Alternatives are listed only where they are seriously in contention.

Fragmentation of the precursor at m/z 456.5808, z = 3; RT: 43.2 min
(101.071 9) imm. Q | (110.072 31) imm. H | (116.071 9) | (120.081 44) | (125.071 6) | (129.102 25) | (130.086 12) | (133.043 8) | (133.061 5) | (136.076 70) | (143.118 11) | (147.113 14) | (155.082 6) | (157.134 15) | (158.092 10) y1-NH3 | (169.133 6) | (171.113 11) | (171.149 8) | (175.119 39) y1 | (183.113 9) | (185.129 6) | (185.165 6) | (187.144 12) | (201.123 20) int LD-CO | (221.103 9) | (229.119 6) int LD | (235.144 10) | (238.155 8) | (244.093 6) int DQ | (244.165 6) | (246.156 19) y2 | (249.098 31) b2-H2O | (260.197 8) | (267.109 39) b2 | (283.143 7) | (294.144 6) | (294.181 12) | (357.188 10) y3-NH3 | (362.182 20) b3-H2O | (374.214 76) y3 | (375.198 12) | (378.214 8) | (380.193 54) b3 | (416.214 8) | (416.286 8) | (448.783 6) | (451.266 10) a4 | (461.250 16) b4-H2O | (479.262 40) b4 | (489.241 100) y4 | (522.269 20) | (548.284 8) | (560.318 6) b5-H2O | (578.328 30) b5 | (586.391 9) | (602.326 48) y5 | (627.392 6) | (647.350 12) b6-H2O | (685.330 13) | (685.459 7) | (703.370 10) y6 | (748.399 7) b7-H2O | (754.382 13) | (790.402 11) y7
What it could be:
1) EHLVVSTLDQAR: 0.99
Monoisotopic mass: 1366.7205 Da; Protein match: Utrophin (utrn, A0A8C4ESG3); Order taken from the database: E1-H2

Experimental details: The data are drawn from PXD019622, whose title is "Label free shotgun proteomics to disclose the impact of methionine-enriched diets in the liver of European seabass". The sample derives from Dicentrarchus labrax. The sample: material: liver; time: 85 days of feeding. Enzymatic digestion was performed using trypsin. Instrument for these spectra: Q Exactive.